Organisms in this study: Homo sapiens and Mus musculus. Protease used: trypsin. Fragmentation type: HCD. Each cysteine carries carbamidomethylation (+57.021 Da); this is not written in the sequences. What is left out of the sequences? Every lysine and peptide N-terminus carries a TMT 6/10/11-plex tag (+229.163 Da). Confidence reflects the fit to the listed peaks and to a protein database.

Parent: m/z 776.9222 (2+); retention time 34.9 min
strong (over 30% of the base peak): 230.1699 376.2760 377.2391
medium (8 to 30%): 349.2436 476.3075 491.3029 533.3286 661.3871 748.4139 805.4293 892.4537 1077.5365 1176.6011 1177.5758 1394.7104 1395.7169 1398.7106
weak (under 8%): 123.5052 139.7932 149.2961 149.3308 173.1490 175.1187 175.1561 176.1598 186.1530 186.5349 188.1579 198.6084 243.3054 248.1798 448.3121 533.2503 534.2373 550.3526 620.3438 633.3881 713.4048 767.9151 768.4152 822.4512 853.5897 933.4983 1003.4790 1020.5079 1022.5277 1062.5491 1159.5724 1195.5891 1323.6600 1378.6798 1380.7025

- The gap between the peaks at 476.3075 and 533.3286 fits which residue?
  The residue mass of glycine (G) is 57.0215, which matches the gap of 57.0211.

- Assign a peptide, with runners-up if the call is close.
  FVGQSGQEDK
Posterior probability: 0.99

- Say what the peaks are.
    230.17 whole tag
  349.24 a1
  376.28 y1
  377.24 b1
  448.31 a2
  476.31 b2
  491.30 y2
  533.33 b3
  620.34 y3
  633.39 a4
  661.39 b4
  748.41 b5
  767.92 parent-H2O 2+
  768.42 parent-NH3 2+
  892.45 y6
  933.50 b7
  1003.48 y7-NH3
  1020.51 y7
  1062.55 b8
  1077.54 y8
  1176.60 y9
  1177.58 b9